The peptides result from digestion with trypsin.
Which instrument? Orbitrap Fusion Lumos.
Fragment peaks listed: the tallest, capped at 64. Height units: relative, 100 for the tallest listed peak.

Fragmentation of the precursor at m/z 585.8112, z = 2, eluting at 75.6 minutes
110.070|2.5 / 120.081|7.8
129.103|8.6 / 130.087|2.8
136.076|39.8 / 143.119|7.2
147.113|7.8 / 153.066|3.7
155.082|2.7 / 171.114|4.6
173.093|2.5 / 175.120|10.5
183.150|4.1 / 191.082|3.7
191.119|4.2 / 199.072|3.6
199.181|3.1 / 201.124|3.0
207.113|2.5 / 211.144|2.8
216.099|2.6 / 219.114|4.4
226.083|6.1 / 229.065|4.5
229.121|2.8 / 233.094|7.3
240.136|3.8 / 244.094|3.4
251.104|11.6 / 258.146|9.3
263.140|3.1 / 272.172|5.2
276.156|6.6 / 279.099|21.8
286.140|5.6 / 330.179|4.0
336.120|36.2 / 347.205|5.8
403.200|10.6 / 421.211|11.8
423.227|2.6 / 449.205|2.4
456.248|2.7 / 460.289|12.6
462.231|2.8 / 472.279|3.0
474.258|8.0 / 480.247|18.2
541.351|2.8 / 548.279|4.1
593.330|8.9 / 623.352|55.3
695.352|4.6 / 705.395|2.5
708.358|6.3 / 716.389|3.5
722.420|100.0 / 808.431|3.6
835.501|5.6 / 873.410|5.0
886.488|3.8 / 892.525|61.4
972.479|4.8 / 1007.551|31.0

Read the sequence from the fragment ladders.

Neutral precursor mass: 1169.608 Da, from m/z 585.8112 at charge 2+.

Start at 19.018 (water plus a proton) and follow the y series from the C-terminus:
y1 175.120: +156.102 = R
y3 347.205: +172.085 = a gap, perhaps A + T
y4 460.289: +113.084 = L/I
y5 623.352: +163.063 = Y
y6 722.420: +99.068 = V
y7 835.501: +113.081 = L/I
y8 892.525: +57.024 = G
y9 1007.551: +115.026 = D
Subtract the last y ion from the whole peptide (MH+): 163.06 = Y

b ladder, starting at 1.007 for a proton, read from the N-terminus:
b2 279.099: +278.092 = a gap, perhaps D + Y, or F + M, or M + M(+15.99)
b3 336.120: +57.021 = G
b4 449.205: +113.085 = L/I
b5 548.279: +99.074 = V

Sequence with mass gaps: YDGLVYL[gap 172.085]R. L stands for leucine or isoleucine, which have the same mass.

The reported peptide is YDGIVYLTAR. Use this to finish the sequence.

172.085 = TA (calculated 172.085)
Total: 1169.608 Da calculated, 1169.608 Da from the precursor.

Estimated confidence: almost certain
Assigned peaks: 175.120 is y1 +R, 347.205 is y3 +TA, 460.289 is y4 +L, 623.352 is y5 +Y, 722.420 is y6 +V, 835.501 is y7 +I, 892.525 is y8 +G, 1007.551 is y9 +D, 279.099 is b2 +YD, 336.120 is b3 +G, 449.205 is b4 +I, 548.279 is b5 +V, 330.179 is y3-NH3, 705.395 is y6-NH3, 251.104 is a2, 421.211 is a4, 143.119 is internal-GI-CO, 155.082 is internal-TA-H2O, 171.114 is internal-GI, 173.093 is internal-TA, 263.140 is internal-VY, 286.140 is internal-DGI, 136.076 is imm Y